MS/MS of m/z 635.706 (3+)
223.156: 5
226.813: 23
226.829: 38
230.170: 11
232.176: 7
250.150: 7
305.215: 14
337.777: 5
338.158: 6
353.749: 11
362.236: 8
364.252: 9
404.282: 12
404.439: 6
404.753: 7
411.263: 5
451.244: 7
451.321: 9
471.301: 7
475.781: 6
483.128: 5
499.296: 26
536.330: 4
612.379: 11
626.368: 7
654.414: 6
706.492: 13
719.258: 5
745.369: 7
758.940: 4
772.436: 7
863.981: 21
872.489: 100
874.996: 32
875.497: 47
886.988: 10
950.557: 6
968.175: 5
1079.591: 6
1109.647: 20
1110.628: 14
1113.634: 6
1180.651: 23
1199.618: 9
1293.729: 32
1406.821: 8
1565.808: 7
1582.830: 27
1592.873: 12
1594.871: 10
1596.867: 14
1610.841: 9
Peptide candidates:
* [TMTpro]-GHILTEEDK[TMTpro]VR: 99%
PTMs: a TMTpro tag on the N-terminus and a TMTpro tag on K9
Backbone bonds with an ion: 8 of 10
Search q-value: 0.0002
Organism: Bdellovibrio bacteriovorus
Peaks accounted for: b2²⁺ = 250.15, cleaved tag = 305.22, y3²⁺ = 353.75, b1 = 362.24, b5-H2O²⁺ = 404.75, y4²⁺ = 411.26, a2 = 471.30, y5²⁺ = 475.78, b2 = 499.30, b3 = 612.38, y3 = 706.49, y10²⁺ = 772.44, y5 = 950.56, y6 = 1079.59, y7 = 1180.65, b8 = 1199.62, y8 = 1293.73, y9 = 1406.82

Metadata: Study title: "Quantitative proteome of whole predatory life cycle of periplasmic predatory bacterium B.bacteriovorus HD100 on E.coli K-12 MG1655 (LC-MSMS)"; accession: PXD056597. Source organism: Bdellovibrio bacteriovorus HD100. Sample details: strain: HD100 and K-12 MG1655; material: cell pellet; genotype: wild type; medium: Ca/HEPES buffer. Proteins were subjected to digestion with trypsin. Mass spectrometer used: Orbitrap Fusion Lumos.